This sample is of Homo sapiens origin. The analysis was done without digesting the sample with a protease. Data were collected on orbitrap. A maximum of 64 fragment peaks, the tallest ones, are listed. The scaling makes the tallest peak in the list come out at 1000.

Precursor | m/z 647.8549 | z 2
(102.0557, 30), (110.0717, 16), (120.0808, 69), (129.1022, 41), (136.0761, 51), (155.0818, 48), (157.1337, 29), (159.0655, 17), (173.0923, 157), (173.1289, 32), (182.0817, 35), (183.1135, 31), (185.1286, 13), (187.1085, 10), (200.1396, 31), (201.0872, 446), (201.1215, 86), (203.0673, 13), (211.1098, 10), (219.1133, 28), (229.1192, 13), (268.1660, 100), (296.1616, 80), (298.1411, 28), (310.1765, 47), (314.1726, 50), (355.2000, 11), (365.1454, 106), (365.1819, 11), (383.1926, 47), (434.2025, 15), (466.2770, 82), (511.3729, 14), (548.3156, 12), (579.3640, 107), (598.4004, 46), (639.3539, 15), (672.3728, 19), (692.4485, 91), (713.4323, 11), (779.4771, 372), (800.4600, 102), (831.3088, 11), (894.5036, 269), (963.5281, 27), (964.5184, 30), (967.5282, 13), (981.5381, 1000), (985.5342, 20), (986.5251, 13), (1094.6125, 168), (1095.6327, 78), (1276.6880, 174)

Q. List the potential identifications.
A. EAISDSLLRKY - near certain

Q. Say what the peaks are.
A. y1 182.08, y2 310.18, y3 466.28, y4 579.36, y5 692.45, y6 779.48, y7 894.50, y8 981.54, y9 1094.61, b2 201.09, b3 314.17, b9 985.53, y8-H2O 963.53, y8-NH3 964.52, b3-H2O 296.16, b4-H2O 383.19, b9-H2O 967.53, b10-H2O++ 548.32, a1 102.06, a2 173.09, internal AI-CO 157.13, internal IS-CO 173.13, internal IS-H2O 183.11, internal AI 185.13, internal IS 201.12, internal SD 203.07, internal LLRK 511.37, immonium Y 136.08

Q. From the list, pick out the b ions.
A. b2, b3 and b9.

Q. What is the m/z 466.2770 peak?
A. m/z 466.2770 is labelled y3, which refers to the last 3 residues (RKY), charge 1+.

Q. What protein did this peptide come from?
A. ATP-dependent RNA helicase DHX33 (DHX33, Q9H6R0), residues 178 to 188.